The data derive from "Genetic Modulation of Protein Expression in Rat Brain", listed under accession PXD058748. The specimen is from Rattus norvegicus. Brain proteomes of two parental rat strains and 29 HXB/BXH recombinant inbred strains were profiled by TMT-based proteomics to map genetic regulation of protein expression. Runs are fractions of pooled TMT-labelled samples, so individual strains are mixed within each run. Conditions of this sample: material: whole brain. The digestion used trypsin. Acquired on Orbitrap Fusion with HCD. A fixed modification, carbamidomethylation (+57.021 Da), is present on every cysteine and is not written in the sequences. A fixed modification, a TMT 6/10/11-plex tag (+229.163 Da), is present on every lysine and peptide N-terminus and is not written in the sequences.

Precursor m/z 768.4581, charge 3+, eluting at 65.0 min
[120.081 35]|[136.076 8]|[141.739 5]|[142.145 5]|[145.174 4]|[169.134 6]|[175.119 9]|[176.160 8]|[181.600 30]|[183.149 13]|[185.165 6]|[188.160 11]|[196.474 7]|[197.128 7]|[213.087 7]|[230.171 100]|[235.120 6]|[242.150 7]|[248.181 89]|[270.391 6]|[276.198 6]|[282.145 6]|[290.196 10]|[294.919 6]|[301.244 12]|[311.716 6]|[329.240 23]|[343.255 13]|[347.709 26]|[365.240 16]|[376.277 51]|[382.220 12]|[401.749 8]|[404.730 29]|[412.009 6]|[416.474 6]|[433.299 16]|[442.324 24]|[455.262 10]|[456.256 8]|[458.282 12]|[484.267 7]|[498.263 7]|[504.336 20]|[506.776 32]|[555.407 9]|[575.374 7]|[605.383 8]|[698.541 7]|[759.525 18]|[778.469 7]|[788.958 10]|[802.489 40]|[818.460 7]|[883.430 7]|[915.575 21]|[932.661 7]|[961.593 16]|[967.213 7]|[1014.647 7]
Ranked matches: {"SLTTLGLVISSLADQAAGK": "90%"}
Mods: only the fixed ones; Molecular formula: C96[13C]8H181N23[15N]2O32; Matched intensity: 29%; Measured neutral mass: 2302.352 Da; Order not shown by the fragments: S1-G6, I9-A13, D14-Q15
Marked peaks: whole tag at 230.17, y1 at 376.28, y2 at 433.30, y3 at 504.34, y4 at 575.37, b6 at 802.49, y6 at 818.46, b7 at 915.58, b8 at 1014.65